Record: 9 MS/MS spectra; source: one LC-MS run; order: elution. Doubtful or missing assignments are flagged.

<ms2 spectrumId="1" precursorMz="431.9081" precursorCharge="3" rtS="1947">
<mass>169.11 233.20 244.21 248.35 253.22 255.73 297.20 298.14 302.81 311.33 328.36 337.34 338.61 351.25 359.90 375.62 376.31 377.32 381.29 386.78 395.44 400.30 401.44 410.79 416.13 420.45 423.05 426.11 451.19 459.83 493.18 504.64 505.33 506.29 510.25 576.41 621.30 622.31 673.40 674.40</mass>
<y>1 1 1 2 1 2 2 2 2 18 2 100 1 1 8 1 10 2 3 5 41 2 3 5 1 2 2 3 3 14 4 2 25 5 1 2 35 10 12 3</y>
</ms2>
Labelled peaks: 376.31 [y1 +K(tmt)], 505.33 [y2 +E], 576.41 [y3 +A], 673.40 [y4 +P], 337.34 [y4(2+)], 401.44 [y5(2+) +Q], 493.18 [b4], 621.30 [b5 +Q], 311.33 [b5(2+)], 359.90 [b6(2+) +P], 395.44 [b7(2+) +A], 459.83 [b8(2+) +E], 328.36 [y4-H2O(2+)], 377.32 [y1 iso1], 506.29 [y2 iso1], 622.31 [b5 iso1], 674.40 [y4 iso1]
Top hit: NHQLQPAEK(tmt) - 0.98
Precursor error: -1.2 ppm; Matched intensity: 86%; Bonds covered: 5 of 8; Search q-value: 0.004; Organism: Paratrimastix pyriformis

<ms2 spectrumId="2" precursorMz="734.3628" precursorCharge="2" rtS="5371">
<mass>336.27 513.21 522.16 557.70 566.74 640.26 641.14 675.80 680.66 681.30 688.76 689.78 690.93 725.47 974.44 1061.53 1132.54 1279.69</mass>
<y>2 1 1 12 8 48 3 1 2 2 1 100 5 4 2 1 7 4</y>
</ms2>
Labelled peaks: 336.27 [y3 +FVA], 974.44 [b7], 1061.53 [b8 +S], 1132.54 [b9 +A], 1279.69 [b10 +F], 725.47 [parent-H2O(2+)]
Top hit: (tmt)-AAEEENTSAFVA - 0.90
Precursor error: +1.3 ppm; Matched intensity: 10%; Bonds covered: 4 of 11; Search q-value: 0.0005; Organism: Paratrimastix pyriformis

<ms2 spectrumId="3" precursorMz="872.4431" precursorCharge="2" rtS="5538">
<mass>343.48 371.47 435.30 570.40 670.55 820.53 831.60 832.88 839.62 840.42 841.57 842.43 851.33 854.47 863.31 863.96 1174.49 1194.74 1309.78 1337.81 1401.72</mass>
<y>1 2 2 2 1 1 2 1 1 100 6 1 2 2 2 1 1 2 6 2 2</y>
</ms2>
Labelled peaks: 435.30 [y3 +M(ox)IR], 1401.72 [y13], 1194.74 [b10], 1309.78 [b11 +D], 863.31 [parent-H2O(2+)]
Top hit: (tmt)-IGGLSYSASEDM(ox)IR - 0.90
Precursor error: +0.3 ppm; Matched intensity: 10%; Bonds covered: 3 of 13; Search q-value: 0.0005; Organism: Paratrimastix pyriformis

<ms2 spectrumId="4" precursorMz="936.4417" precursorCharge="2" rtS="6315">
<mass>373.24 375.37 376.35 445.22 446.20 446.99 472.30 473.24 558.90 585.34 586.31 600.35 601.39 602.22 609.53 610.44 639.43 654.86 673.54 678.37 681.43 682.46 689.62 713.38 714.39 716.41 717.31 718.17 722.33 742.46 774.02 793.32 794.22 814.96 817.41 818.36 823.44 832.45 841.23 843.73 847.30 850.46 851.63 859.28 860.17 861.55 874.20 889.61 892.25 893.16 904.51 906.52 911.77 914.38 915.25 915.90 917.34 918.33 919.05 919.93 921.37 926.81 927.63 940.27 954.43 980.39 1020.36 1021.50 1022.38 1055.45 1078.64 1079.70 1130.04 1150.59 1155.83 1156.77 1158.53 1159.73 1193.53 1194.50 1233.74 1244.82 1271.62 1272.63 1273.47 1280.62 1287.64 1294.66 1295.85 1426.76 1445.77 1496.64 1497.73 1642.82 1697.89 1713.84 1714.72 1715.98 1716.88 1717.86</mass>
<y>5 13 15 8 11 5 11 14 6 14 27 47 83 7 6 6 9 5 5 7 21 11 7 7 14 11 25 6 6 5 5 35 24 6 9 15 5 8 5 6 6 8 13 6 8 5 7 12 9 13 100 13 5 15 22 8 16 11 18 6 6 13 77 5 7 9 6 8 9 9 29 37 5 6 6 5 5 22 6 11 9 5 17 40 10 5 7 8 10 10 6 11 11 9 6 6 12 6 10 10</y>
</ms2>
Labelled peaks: 375.37 [y3 +SLR], 722.33 [y6 +SME], 850.46 [y7 +Q], 1078.64 [y9 +VE], 1193.53 [y10 +D], 1294.66 [y11 +T], 713.38 [y12(2+) +M], 446.20 [b2 +(tmt)-SE], 678.37 [b4 +MT], 793.32 [b5 +D], 1021.50 [b7 +VE], 1496.64 [b11], 832.45 [y7-H2O], 1497.73 [b11 iso1]
Top hit: (tmt)-SEMTDVEQSMESLR selected as M+1 - 0.98
Matched intensity: 13%; Bonds covered: 7 of 13; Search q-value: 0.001; Organism: Paratrimastix pyriformis

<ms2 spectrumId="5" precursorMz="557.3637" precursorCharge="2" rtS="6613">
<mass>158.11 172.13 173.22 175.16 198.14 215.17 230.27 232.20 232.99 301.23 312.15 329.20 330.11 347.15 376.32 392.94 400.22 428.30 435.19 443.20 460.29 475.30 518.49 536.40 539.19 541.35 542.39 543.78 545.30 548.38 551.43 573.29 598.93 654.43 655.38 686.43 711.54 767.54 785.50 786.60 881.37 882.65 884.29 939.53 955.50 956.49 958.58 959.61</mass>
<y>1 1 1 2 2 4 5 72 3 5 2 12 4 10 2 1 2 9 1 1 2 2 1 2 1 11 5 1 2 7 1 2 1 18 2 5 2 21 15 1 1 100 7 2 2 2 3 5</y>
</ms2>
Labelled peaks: 175.16 [y1 +R], 232.20 [y2 +G], 347.15 [y3 +N(deam)], 686.43 [y6 +ILL], 785.50 [y7 +V], 329.20 [b1 +(tmt)-V], 428.30 [b2 +V], 541.35 [b3 +I], 654.43 [b4 +L], 767.54 [b5 +L], 882.65 [b6 +N(deam)], 939.53 [b7 +G], 215.17 [y2-NH3], 301.23 [a1], 548.38 [parent-H2O(2+)], 542.39 [b3 iso1], 655.38 [b4 iso1], 786.60 [y7 iso1]
Top hit: (tmt)-VVILLN(deam)GR - 0.99
Precursor error: +0.7 ppm; Matched intensity: 82%; Bonds covered: 7 of 7; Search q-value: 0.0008; Organism: Paratrimastix pyriformis

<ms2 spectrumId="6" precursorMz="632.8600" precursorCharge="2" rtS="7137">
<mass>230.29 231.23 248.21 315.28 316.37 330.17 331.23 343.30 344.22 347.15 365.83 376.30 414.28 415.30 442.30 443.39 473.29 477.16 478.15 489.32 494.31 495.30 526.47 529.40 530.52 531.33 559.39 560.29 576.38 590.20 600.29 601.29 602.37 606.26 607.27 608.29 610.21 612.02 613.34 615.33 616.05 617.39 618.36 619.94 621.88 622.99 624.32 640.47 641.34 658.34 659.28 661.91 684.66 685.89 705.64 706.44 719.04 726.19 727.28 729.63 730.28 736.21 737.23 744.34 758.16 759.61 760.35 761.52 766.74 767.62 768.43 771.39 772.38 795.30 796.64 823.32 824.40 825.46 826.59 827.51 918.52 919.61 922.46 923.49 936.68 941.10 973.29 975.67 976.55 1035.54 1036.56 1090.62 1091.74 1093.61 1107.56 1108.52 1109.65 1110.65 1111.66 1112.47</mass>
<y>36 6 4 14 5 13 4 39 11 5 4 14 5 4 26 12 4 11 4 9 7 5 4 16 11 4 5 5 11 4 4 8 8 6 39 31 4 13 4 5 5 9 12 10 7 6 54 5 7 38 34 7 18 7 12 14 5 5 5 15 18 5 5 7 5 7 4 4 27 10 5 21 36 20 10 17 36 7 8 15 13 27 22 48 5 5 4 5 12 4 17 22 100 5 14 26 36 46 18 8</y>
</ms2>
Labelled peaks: 347.15 [y3 +GDR], 494.31 [y4 +F], 607.27 [y5 +L], 823.32 [y7 +SQ(deam)], 922.46 [y8 +V], 343.30 [b1 +(tmt)-L], 442.30 [b2 +V], 529.40 [b3 +S], 658.34 [b4 +Q(deam)], 771.39 [b5 +L], 918.52 [b6 +F], 975.67 [b7 +G], 1090.62 [b8 +D], 477.16 [y4-NH3], 641.34 [b4-NH3], 315.28 [a1], 414.28 [a2], 478.15 [y4-NH3 iso1]
Top hit: (tmt)-LVSQ(deam)LFGDR - 0.99
Precursor error: +2.3 ppm; Matched intensity: 22%; Bonds covered: 8 of 8; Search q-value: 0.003

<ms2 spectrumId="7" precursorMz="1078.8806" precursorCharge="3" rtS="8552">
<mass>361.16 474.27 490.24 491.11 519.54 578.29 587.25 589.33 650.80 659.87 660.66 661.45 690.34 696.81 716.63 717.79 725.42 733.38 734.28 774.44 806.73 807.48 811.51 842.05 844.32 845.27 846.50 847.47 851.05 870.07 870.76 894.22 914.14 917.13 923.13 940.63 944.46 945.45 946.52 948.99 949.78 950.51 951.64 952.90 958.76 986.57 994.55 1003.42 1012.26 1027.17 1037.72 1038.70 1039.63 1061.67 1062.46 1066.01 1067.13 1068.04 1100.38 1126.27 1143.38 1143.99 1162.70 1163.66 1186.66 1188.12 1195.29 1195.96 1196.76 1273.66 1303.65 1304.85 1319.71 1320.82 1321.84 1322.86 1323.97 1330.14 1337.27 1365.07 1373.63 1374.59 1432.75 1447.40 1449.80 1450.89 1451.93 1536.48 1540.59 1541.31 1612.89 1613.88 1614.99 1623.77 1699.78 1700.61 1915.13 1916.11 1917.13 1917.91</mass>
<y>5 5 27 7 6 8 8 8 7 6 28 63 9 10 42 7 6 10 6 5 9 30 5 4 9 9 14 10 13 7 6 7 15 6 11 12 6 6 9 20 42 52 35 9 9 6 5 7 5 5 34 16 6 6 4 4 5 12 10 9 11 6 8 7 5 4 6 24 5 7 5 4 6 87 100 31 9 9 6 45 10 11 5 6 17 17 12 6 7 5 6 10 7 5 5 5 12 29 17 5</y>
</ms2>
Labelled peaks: 490.24 [y2 +NK(tmt)], 589.33 [y3 +V], 690.34 [y4 +T], 950.51 [y6 +PY], 1037.72 [y7 +S], 519.54 [y7(2+)], 1320.82 [y9 +PW], 696.81 [y10(2+) +A], 1195.96 [y20(2+)], 361.16 [b1 +(tmt)-M], 474.27 [b2 +I], 587.25 [b3 +I], 844.32 [b6 +AN(deam)A], 945.45 [b7 +T], 1162.70 [b9 +GC(cam)], 1449.80 [b12 +SSI], 1612.89 [b13 +Y], 1699.78 [b14 +S], 1915.13 [b17 +GSA], 1143.38 [b20(2+) +PWS], 1319.71 [b11-NH3], 1432.75 [b12-NH3], 870.07 [b15-H2O(2+)], 948.99 [b17-H2O(2+)], 1373.63 [b24(2+) or y10-H2O], 491.11 [y2 iso1], 951.64 [y6 iso1], 1038.70 [y7 iso1], 1163.66 [b9 iso1], 1450.89 [b12 iso1], 1700.61 [b14 iso1]
Top hit: (tmt)-MIIAN(deam)ATGC(cam)SSIYSGSAPWSPYTVNK(tmt) - 0.90
Precursor error: +1.8 ppm; Matched intensity: 36%; Bonds covered: 16 of 25; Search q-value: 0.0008

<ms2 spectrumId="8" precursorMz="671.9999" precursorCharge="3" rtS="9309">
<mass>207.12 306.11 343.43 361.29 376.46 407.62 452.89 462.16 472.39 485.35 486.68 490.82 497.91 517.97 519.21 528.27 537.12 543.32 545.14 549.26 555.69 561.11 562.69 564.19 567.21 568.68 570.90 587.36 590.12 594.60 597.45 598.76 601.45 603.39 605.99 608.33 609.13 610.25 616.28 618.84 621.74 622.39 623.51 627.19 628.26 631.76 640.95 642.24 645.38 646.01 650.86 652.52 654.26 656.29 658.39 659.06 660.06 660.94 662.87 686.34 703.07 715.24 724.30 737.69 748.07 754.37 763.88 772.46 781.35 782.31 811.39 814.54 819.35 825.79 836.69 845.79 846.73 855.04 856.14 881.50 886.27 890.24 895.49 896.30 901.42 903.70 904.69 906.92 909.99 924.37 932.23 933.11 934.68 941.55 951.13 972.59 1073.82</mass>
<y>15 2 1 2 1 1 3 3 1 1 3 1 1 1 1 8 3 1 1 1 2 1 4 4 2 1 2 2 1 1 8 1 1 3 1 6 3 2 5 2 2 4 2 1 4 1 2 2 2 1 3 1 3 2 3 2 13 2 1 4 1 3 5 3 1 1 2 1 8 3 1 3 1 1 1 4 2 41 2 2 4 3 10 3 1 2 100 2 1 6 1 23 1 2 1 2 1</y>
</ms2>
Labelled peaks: 207.12 [y2 +GM], 567.21 [y5 +NFV], 781.35 [y7 +LT], 941.55 [y8 +C(cam)], 686.34 [b4], 814.54 [b5 +Q], 855.04 [b13(2+)], 904.69 [b14(2+) +V], 933.11 [b15(2+) +G], 895.49 [b14-H2O(2+)], 782.31 [y7 iso1]
Top hit: (tmt)-IEDVQGTTC(cam)LTNFVGM - 0.90
Precursor error: +1.4 ppm; Matched intensity: 52%; Bonds covered: 8 of 15; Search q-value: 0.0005; Organism: Paratrimastix pyriformis

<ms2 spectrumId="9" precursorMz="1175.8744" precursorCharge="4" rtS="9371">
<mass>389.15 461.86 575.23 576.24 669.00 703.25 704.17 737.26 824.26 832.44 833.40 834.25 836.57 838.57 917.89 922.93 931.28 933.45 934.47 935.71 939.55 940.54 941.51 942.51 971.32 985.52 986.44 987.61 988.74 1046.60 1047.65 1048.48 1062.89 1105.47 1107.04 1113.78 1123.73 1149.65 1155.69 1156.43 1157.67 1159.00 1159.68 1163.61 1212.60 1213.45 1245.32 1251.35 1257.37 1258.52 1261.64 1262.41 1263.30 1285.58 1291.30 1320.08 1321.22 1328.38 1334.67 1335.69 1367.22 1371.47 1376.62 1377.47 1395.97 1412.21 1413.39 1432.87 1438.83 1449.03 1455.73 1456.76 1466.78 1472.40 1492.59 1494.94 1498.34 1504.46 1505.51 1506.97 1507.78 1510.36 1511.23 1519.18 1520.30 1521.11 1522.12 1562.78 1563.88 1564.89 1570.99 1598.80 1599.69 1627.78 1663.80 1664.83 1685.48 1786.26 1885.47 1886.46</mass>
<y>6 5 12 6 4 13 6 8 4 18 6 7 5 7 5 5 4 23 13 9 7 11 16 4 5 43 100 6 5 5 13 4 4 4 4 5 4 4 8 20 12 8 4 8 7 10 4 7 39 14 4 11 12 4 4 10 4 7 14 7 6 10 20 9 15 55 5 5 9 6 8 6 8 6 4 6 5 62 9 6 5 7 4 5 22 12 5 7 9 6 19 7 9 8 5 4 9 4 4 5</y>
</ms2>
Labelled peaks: 389.15 [y3 +TIR], 575.23 [y5 +GE], 703.25 [y6 +Q], 832.44 [y7 +Q(deam)], 933.45 [y8 +T], 1046.60 [y9 +L], 1334.67 [y11 +C(cam)Q], 1562.78 [y14 +GGN], 1663.80 [y15 +T], 940.54 [y17(2+) +SE], 838.57 [b6], 939.55 [b7 +T], 985.52 [b14(2+)], 1155.69 [b18(2+)], 1261.64 [b20(2+) +IV], 1149.65 [b9-H2O], 1510.36 [b25-H2O(2+)], 576.24 [y5 iso1], 704.17 [y6 iso1], 833.40 [y7 iso1], 934.47 [y8 iso1], 1335.69 [y11 iso1], 1664.83 [y15 iso1]
Top hit: (tmt)-APILITTPMVQSMK(tmt)PGSVIVDLASETGGNC(cam)QLTQ(deam)QGETIR - 0.70; or (tmt)-APILITTPMVQSMK(tmt)PGSVIVDLASETGGNC(cam)QLTQQ(deam)GETIR - 0.25
The fragments leave the site open.
Organism: Paratrimastix pyriformis

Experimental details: Material from Paratrimastix pyriformis was analysed. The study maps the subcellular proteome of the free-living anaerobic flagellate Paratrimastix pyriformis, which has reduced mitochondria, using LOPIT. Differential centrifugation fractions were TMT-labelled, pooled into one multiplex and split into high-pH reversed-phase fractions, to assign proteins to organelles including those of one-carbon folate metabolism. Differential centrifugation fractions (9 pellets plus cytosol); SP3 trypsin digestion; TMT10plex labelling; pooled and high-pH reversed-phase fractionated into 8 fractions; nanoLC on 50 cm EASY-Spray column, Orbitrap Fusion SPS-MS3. Sample conditions: material: cells; tmt channels: differential centrifugation subcellular fractions (LOPIT). The digestion used trypsin. Recorded with CID fragmentation (instrument: Orbitrap Fusion). Fragment tolerance: 0.5 m/z.